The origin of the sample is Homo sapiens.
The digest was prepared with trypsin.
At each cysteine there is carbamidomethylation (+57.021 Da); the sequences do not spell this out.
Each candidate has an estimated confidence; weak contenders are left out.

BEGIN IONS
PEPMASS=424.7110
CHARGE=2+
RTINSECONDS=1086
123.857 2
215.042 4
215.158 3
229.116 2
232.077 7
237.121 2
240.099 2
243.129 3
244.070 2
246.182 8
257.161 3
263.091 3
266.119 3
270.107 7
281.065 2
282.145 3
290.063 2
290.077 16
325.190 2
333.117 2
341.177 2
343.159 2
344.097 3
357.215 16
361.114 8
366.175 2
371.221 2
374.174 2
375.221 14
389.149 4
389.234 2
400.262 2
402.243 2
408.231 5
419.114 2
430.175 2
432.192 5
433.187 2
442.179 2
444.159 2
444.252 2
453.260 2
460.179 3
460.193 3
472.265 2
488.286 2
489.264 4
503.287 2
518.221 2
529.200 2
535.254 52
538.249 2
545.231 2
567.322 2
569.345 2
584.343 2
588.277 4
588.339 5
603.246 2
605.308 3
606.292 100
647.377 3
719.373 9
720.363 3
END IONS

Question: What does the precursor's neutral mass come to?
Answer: 847.407 Da, the result of (m/z minus 1.00728) times 2.

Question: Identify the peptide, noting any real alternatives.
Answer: ELACEVK, 0.99

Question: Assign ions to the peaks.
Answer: y2 = 246.182, y3 = 375.221, y4 = 535.254, y5 = 606.292, y6 = 719.373, b2 = 243.129, b5 = 603.246, y3-H2O = 357.215, y4-NH3 = 518.221, y5-H2O = 588.277, internal-EV = 229.116, internal-AC = 232.077, internal-CEV = 389.149

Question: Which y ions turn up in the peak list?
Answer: y2, y3, y4, y5 and y6.